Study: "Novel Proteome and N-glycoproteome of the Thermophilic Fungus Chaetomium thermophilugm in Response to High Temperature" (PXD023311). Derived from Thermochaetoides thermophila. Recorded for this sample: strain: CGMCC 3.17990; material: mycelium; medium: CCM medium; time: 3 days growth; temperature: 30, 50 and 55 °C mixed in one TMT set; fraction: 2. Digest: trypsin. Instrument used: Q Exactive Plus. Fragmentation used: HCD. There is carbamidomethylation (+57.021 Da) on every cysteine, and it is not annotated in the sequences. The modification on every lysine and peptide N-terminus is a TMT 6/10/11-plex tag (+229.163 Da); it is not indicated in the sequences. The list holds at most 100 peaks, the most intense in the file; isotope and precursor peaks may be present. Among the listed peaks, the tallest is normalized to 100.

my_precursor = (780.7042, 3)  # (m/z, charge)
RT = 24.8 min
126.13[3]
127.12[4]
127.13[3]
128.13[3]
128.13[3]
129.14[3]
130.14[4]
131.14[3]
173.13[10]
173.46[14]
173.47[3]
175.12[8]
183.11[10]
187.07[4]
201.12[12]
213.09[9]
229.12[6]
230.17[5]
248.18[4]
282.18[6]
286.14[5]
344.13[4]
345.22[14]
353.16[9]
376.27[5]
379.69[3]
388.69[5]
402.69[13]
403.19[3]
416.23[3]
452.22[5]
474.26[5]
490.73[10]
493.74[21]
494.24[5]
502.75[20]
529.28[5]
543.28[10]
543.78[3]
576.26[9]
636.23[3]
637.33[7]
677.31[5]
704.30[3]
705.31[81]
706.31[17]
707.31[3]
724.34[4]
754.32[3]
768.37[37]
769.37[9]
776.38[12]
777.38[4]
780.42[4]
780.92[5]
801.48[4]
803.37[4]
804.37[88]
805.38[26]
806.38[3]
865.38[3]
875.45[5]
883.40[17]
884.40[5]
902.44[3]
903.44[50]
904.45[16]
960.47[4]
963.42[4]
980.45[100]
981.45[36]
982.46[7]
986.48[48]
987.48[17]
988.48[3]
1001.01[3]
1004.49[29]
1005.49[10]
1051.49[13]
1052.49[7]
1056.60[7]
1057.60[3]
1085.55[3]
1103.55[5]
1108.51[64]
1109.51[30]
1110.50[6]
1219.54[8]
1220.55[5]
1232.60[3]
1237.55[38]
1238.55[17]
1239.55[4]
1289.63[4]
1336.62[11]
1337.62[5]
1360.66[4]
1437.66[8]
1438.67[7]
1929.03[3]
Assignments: [(175.12, "y1 +R"), (345.22, "y3 +GL"), (474.26, "y4 +E"), (637.33, "y5 +Y"), (768.37, "y6 +M"), (883.40, "y7 +D"), (980.45, "y8 +P"), (490.73, "y8^2+"), (1051.49, "y9 +A"), (1108.51, "y10 +G"), (1237.55, "y11 +E"), (1336.62, "y12 +V"), (1437.66, "y13 +T"), (416.23, "b2 +EG"), (576.26, "b3 +C"), (705.31, "b4 +E"), (804.37, "b5 +V"), (903.44, "b6 +V"), (1004.49, "b7 +T"), (1103.55, "b8 +V"), (1232.60, "b9 +E"), (1289.63, "b10 +G"), (1360.66, "b11 +A"), (865.38, "y7-H2O"), (963.42, "y8-NH3"), (1219.54, "y11-H2O"), (986.48, "b7-H2O"), (1085.55, "b8-H2O"), (677.31, "a4"), (776.38, "a5"), (875.45, "a6"), (173.13, "int VT-CO"), (183.11, "int VT-H2O"), (187.07, "int EG"), (201.12, "int VT"), (213.09, "int PD"), (229.12, "int EV"), (286.14, "int VEG"), (344.13, "int PDM"), (636.23, "int PDMYE"), (230.17, "tag ion"), (126.13, "reporter ion"), (127.12, "reporter ion"), (127.13, "reporter ion"), (128.13, "reporter ion"), (128.13, "reporter ion"), (129.14, "reporter ion"), (130.14, "reporter ion"), (131.14, "reporter ion"), (706.31, "b4 isotope"), (707.31, "b4 2nd isotope"), (769.37, "y6 isotope"), (777.38, "a5 isotope"), (805.38, "b5 isotope"), (806.38, "b5 2nd isotope"), (884.40, "y7 isotope"), (904.45, "b6 isotope"), (981.45, "y8 isotope"), (982.46, "y8 2nd isotope"), (987.48, "b7-H2O isotope"), (988.48, "b7-H2O 2nd isotope"), (1005.49, "b7 isotope"), (1052.49, "y9 isotope"), (1109.51, "y10 isotope"), (1220.55, "y11-H2O isotope"), (1238.55, "y11 isotope"), (1239.55, "y11 2nd isotope"), (1337.62, "y12 isotope"), (1438.67, "y13 isotope")]
Candidate sequences:
  EGCEVVTVEGAPDMYEGLR	near certain
Calculated monoisotopic mass: 2339.0976 Da | Precursor mass error: -2.9 ppm | Matched intensity: 84% | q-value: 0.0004 | Protein: amidase (CTHT_0059210, G0SD75) | Residues: 337-355 | Protein's organism: Chaetomium thermophilum | Precursor neutral mass: 2339.091 Da